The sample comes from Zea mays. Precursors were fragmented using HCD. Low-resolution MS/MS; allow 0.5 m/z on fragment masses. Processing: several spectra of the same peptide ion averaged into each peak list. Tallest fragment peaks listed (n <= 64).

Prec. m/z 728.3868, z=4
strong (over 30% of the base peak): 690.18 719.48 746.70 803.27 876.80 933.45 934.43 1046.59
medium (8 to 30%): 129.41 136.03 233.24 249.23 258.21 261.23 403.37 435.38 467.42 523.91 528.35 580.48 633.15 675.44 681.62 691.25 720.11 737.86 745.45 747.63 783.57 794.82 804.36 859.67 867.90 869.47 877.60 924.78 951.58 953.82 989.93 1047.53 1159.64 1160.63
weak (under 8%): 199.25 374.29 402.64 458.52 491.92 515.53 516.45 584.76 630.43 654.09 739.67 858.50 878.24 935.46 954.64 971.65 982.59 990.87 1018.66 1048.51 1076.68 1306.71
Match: NREQM[Oxidation]EEILFLINTSHRPVALQQK
How sure: 0.99
Competing matches: none
Calculated mass: 2909.5182 Da; Bonds covered: 14 of 23; Order taken from the database: N1-R2, E3-Q4, T14-S15, H16-R17, P18-A20, Q22-K24
Marked peaks: 136.03 b2^2, 258.21 y2-NH3, 403.37 y3, 467.42 b7^2, 516.45 y4, 523.91 b8^2, 528.35 b4, 580.48 b9^2, 584.76 y15^3, 633.15 y11^2, 675.44 b5, 690.18 y12^2, 746.70 y13^2, 783.57 y7, 803.27 y14^2, 876.80 y15^2, 933.45 b7, 934.43 b7 iso1, 989.93 y17^2, 1046.59 b8, 1047.53 b8 iso1, 1076.68 y9, 1159.64 b9, 1160.63 b9 iso1, 1306.71 b10